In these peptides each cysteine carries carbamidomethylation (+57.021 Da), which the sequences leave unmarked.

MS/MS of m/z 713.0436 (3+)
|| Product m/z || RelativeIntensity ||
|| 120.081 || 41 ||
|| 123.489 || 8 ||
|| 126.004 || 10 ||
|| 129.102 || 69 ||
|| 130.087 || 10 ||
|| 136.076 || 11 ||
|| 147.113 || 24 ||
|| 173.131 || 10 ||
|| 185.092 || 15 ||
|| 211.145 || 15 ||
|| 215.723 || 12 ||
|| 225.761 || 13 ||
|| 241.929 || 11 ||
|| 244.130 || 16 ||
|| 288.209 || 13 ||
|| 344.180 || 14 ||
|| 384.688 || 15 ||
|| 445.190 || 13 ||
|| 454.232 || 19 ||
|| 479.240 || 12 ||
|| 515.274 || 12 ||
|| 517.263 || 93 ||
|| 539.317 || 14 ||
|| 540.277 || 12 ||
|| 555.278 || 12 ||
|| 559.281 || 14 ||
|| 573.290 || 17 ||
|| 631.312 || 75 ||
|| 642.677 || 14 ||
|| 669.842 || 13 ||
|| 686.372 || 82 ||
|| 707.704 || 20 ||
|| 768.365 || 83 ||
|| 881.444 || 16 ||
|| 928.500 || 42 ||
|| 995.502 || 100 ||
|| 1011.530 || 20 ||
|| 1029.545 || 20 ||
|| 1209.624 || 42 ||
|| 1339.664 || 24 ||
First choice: KDDTLIIETINIHNPSADK (99%)
Elemental formula: C92H153N25O33; Calculated monoisotopic mass: 2136.1063 Da; Precursor mass error: +1.3 ppm; Intensity explained: 75%; Cleavages seen: 12 of 18; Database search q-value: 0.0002; Species: Trichoplusia ni; Measured neutral mass: 2136.109 Da
Explained peaks: 147.11 [y1]; 517.26 [y5]; 631.31 [y6]; 768.37 [y7]; 384.69 [y7(2+)]; 881.44 [y8]; 995.50 [y9]; 1209.62 [y11]; 669.84 [y12(2+)]; 244.13 [b2]; 573.29 [b5]; 686.37 [b6]; 928.50 [b8]; 1029.55 [b9]; 515.27 [b9(2+)]; 129.10 [y1-H2O]; 130.09 [y1-NH3]; 555.28 [b5-H2O]; 1011.53 [b9-H2O]; 185.09 [internal PS]; 344.18 [internal IET]; 479.24 [internal NIHN]

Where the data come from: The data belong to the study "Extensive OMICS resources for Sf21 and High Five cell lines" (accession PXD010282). Species listed for the study: Spodoptera frugiperda and Trichoplusia ni. Experimental condition: strain: High Five; material: cells; extract: tryptic peptides, high pH reversed-phase prefractionated; method: MaxQuant Andromeda peak list, HCD FTMS. Digest: trypsin. The software merged each recognised isotope cluster into one peak at charge 1.